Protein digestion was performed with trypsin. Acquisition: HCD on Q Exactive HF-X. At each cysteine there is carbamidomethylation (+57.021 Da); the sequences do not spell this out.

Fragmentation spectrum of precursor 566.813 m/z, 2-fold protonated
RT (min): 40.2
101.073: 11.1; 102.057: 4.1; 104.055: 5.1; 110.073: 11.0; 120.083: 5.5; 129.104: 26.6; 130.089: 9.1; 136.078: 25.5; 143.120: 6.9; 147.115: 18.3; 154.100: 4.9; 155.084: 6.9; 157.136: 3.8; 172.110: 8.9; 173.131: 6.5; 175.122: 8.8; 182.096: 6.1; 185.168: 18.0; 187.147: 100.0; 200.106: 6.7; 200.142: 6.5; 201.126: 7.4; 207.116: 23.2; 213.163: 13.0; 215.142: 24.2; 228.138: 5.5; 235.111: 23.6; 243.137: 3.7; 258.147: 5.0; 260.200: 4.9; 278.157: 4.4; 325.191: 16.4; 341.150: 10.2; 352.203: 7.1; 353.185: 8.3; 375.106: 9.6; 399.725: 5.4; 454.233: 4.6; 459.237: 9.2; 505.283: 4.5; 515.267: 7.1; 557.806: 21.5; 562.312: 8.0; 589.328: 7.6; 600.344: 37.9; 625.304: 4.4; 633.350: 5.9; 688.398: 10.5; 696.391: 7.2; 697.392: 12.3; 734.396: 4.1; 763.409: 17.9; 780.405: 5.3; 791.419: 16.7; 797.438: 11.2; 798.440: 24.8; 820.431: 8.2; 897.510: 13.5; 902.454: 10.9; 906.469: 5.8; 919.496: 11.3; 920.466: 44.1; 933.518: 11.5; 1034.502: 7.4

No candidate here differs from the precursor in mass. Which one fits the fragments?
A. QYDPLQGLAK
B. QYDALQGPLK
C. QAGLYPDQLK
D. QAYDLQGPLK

Answer: C (QAGLYPDQLK). Series b and y, matched ions: 1 for A, 2 for B, 6 for C and 4 for D.

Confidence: 0.99
Assignments: 147.115 y1; 260.200 y2; 600.344 y5; 763.409 y6; 933.518 y8; 200.106 b2; 129.104 y1-H2O; 130.089 y1-NH3; 182.096 b2-H2O; 352.203 b4-H2O; 353.185 b4-NH3; 515.267 b5-H2O; 101.073 a1; 172.110 a2; 557.806 precursor-H2O 2+; 341.150 internal-PDQ; 454.233 internal-PDQL; 136.078 Imm-Y
Probably mixed in: TIEGTAGNLMK [z=2] - 215.142 b2; 278.157 y2; 562.312 y5; 633.350 y6; 734.396 y7; 791.419 y8; 920.466 y9